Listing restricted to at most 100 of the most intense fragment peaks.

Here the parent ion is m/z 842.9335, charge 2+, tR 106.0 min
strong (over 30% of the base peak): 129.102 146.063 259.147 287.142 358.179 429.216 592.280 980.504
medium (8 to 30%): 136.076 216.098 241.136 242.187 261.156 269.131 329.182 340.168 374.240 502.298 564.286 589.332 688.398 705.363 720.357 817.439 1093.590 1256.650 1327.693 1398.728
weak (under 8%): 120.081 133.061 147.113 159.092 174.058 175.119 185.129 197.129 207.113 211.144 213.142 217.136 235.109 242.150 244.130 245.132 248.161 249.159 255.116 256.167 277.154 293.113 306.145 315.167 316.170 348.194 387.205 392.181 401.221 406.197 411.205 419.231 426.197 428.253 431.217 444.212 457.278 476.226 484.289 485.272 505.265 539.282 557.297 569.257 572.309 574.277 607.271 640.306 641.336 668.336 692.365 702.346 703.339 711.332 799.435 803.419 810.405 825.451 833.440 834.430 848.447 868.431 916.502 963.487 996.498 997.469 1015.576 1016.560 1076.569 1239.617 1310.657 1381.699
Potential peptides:
1. (+26.02)-M(+15.99)LAAYLYEVSQLKN: 90%
Monoisotopic mass: 1683.8542 Da
Precursor mass error: -1.0 ppm
Matched intensity: 83%
Bonds covered: 13 of 13
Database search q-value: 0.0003
Taxon: Mus musculus
Observed mass: 1683.852 Da
Residues whose order the peaks leave open: none
Fragment ions:
133.061	y1
136.076	imm(Y)
146.063	a1
174.058	b1
185.129	internal-LA
207.113	internal-AY-CO
216.098	internal-SQ
235.109	internal-AY
242.150	internal-QL
242.187	internal-LK
244.130	y2-NH3
249.159	internal-YL-CO
256.167	internal-LAA
259.147	a2
261.156	y2
269.131	b2-H2O
277.154	internal-YL
287.142	b2
293.113	internal-YE
306.145	internal-AAY
315.167	internal-VSQ
329.182	internal-SQL
340.168	b3-H2O
348.194	internal-AYL
358.179	b3
374.240	y3
392.181	internal-YEV
401.221	a4
406.197	internal-LYE
411.205	b4-H2O
419.231	internal-LAAY
428.253	internal-VSQL
429.216	b4
444.212	internal-EVSQ
457.278	internal-SQLK
484.289	y4-H2O
485.272	y4-NH3
502.298	y4
505.265	internal-LYEV
564.286	a5
569.257	internal-YLYE
572.309	y5-NH3
589.332	y5
592.280	b5
688.398	y6
705.363	b6
799.435	y7-H2O
817.439	y7
868.431	b7
963.487	y8-NH3
980.504	y8
997.469	b8
1076.569	y9-NH3
1093.590	y9
1239.617	y10-NH3
1256.650	y10
1310.657	y11-NH3
1327.693	y11
1381.699	y12-NH3
1398.728	y12

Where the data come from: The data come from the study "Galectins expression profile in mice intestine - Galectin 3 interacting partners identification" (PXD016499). The sample comes from Mus musculus. Sample details: strain: C57BL/6; material: jejunum enterocytes. The proteins were cleaved with trypsin. The peptide ions were fragmented by HCD.